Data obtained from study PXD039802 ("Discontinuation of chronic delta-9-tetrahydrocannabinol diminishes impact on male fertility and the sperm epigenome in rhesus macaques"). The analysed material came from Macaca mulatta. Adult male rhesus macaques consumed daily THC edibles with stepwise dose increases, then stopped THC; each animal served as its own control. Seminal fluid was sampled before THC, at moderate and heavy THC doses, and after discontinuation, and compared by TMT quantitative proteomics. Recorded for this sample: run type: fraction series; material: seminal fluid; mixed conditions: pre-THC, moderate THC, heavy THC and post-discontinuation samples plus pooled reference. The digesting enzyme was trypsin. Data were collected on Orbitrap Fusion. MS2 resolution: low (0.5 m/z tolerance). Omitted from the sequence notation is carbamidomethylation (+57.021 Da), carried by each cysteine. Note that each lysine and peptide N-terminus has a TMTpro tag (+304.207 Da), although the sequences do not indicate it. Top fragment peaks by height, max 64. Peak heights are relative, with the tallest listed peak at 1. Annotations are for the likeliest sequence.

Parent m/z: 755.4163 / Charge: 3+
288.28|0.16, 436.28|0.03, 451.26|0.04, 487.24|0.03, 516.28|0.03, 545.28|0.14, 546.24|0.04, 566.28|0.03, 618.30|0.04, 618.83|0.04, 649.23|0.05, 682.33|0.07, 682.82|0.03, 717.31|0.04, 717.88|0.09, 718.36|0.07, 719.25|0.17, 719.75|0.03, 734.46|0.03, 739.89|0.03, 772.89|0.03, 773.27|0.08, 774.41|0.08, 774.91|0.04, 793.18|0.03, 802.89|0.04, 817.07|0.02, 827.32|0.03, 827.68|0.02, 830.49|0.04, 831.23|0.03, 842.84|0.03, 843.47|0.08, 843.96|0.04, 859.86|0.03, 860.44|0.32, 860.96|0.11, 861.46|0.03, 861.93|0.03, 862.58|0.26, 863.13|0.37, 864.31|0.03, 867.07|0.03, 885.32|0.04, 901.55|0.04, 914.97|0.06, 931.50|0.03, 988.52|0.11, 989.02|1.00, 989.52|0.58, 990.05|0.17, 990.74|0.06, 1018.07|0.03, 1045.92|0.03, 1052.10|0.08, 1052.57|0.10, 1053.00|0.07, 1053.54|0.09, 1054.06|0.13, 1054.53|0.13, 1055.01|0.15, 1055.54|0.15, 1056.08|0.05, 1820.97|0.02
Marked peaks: 288.28 y2 | 545.28 y5 | 717.31 y7 | 830.49 y8 | 901.55 y9 | 451.26 y9 2+ | 914.97 y14 2+ | 436.28 b1 | 516.28 b3 2+ | 618.30 b5 2+ | 682.33 b6 2+ | 717.88 b7 2+ | 774.41 b8 2+ | 802.89 b9 2+ | 860.44 b10 2+ | 931.50 b12 2+ | 989.02 b13 2+ | 546.24 y5 M+1
Proposed peptide: MYKGFQALGDAADIR
P(correct): 0.99
Other contenders: none found
Modifications: only the fixed ones | Formula: C89[13C]14H164N22[15N]4O28S | Monoisotopic mass: 2263.2280 Da | Precursor error: -0.4 ppm | Explained intensity: 38% | Protein match: Metalloproteinase inhibitor 1 (TIMP1, Q95KL9) | Protein positions: 68-82 | Precursor neutral mass: 2263.227 Da